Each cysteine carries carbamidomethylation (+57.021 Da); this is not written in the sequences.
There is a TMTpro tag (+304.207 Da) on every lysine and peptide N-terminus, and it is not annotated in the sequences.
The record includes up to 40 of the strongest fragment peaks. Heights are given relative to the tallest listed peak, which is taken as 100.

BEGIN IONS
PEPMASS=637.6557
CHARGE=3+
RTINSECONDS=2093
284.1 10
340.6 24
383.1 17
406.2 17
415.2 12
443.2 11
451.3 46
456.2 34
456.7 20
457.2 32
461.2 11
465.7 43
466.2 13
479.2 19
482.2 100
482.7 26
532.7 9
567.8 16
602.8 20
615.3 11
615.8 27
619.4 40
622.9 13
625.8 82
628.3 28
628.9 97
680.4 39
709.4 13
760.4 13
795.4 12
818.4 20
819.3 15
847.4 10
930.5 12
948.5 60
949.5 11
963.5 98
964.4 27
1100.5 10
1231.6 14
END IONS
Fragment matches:
  383.1 y3 +AHR
  680.4 y6 +PEA
  340.6 y6(2+)
  795.4 y7 +D
  963.5 y9 +PA
  482.2 y9(2+)
  532.7 y10(2+) +T
  479.2 b2 +SS
  847.4 b6
  948.5 b7 +T
  1231.6 b10 +PAD
  461.2 b2-18
  930.5 b7-18
  451.3 a2
  760.4 b5 or y15(2+)
  949.5 b7+i
  964.4 y9+i
Peptide call: SSPPSSTPADPEAAHR
Assignment confidence: 99%
Modified residues: only the fixed ones
Formula: C74[13C]7H128N22[15N]2O29
Calculated mass: 1909.9455 Da
Explained intensity: 46%
Backbone bonds with an ion: 6 of 15
Taxon: Streptomyces formicae
Precursor neutral mass: 1909.945 Da

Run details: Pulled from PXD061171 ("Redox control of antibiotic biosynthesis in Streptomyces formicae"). Taxonomy: Streptomyces formicae. Recorded for this sample: material: whole-cell biomass; medium: SFM agar; time: 5 days growth. Digestion was done with trypsin. How were the spectra acquired? On Orbitrap Eclipse, using CID. MS2 resolution: low (0.5 m/z tolerance).